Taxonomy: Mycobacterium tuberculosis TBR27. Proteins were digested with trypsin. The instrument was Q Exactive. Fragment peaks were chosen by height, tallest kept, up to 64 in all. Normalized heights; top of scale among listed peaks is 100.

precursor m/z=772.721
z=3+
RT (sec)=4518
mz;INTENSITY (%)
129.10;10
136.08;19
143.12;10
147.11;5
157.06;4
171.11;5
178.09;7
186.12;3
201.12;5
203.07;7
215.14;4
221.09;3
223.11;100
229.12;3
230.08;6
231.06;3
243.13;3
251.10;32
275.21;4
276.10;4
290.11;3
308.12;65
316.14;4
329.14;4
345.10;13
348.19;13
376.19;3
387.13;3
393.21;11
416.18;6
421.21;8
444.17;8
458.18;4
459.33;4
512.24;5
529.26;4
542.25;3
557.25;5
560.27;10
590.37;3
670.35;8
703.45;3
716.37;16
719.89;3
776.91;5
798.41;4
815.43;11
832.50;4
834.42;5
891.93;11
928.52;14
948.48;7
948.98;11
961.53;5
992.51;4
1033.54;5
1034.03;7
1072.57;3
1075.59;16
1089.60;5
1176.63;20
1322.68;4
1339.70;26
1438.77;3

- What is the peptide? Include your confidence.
  SYGLLDDNVYTFLVRPDSNK, 99%

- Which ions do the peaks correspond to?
  y1-H2O (129.10) | Imm-Y (136.08) | internal GL-CO (143.12) | y1 (147.11) | internal GL (171.11) | internal LD-CO (201.12) | internal DS (203.07) | internal YG (221.09) | a2 (223.11) | internal LD (229.12) | internal DN (230.08) | internal DD (231.06) | b2 (251.10) | b3-H2O (290.11) | b3 (308.12) | internal DNV (329.14) | internal DDN (345.10) | y3 (348.19) | a4 (393.21) | b4 (421.21) | internal DDNV (444.17) | internal LDDN (458.18) | y5-H2O (542.25) | y5 (560.27) | y11 2+ (670.35) | y6 (716.37) | y12 2+ (719.89) | y13 2+ (776.91) | y7-NH3 (798.41) | y7 (815.43) | y14 2+ (834.42) | y15 2+ (891.93) | y8 (928.52) | y16 2+ (948.48) | y16 2+ 13C (948.98) | y9 (1075.59) | y10 (1176.63) | y11-NH3 (1322.68) | y11 (1339.70) | y12 (1438.77)

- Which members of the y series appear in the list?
  y1, y3, y5, y6, y7, y8, y9, y10, y11, y12, y13, y14, y15 and y16.

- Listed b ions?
  b2, b3 and b4.

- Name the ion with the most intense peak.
  The ion a2 gives the peak at m/z 223.11; it corresponds to the first 2 residues (SY), charge 1+, minus CO.

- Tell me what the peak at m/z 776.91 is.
  m/z 776.91 is y13 2+: the last 13 residues (NVYTFLVRPDSNK), charge 2+.